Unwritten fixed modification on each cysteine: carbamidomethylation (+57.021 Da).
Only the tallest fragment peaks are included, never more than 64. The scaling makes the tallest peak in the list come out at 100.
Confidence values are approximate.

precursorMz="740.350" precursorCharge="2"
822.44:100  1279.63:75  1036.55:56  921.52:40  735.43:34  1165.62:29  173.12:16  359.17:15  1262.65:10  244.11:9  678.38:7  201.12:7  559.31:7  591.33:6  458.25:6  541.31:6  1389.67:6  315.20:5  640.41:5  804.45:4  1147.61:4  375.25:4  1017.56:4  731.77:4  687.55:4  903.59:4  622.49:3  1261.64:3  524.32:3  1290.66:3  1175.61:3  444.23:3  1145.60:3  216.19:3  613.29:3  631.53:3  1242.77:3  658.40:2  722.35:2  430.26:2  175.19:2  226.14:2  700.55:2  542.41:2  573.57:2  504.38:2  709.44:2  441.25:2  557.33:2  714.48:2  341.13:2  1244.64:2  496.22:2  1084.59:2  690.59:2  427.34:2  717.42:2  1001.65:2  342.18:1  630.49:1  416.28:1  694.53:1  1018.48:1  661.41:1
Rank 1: TVNEDVSGSSESIR
Probability correct: 0.99
Close rivals: none in contention
PTMs: none | Elemental formula: C58H98N18O27 | Calculated monoisotopic mass: 1478.6849 Da | Explained intensity: 82% | Cleavages seen: 11 of 13 | Stretches of unproven order: T1-V2, S12-I13
Labelled peaks:
* 173.12 = a2+
* 175.19 = y1+
* 201.12 = b2+
* 315.20 = b3+
* 359.17 = y7-H2O++
* 375.25 = y3+
* 444.23 = b4+
* 504.38 = y4+
* 541.31 = b5-H2O+
* 542.41 = b5-H2O+ 13C
* 559.31 = b5+
* 591.33 = y5+
* 658.40 = b6+
* 678.38 = y6+
* 735.43 = y7+
* 804.45 = y8-H2O+
* 822.44 = y8+
* 903.59 = y9-H2O+
* 921.52 = y9+
* 1036.55 = y10+
* 1147.61 = y11-H2O+
* 1165.62 = y11+
* 1175.61 = b12-NH3+
* 1261.64 = y12-H2O+
* 1262.65 = y12-NH3+
* 1279.63 = y12+

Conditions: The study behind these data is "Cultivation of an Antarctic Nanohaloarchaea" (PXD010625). Recorded for this sample: run type: fraction series; organism: Candidatus Nanohaloarchaeum antarcticus with Halorubrum lacusprofundi (enrichment co-culture); material: cells (whole cell protein extract); extract: SDS-PAGE gel slice, in-gel trypsin digest; fraction: gel slice 52-95 kDa. Digestion: trypsin. The mass spectrometer was Orbitrap Fusion Lumos. Fragment m/z values are accurate only to about 0.5.